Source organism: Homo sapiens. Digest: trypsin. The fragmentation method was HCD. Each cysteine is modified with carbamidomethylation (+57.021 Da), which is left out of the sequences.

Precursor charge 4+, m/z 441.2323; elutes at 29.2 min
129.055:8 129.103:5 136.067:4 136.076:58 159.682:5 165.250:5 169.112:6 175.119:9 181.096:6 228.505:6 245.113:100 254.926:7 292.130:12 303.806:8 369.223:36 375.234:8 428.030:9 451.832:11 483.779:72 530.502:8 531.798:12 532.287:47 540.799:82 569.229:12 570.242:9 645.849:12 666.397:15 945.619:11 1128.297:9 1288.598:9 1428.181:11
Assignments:
mz,ion
175.119,y1
369.223,y3
666.397,y6
483.779,y9^2
540.799,y10^2
292.130,b2
569.229,b5
531.798,y10-18^2
532.287,y10-17^2
645.849,y13-17^2
136.076,Imm-Y
Match: YQYGGLNSGRPVTPPR
Certainty: good
PTMs: none
Formula: C78H120N24O23
Error: +2.4 ppm
Bond coverage: 7 of 15
Species: Homo sapiens
Observed mass: 1760.900 Da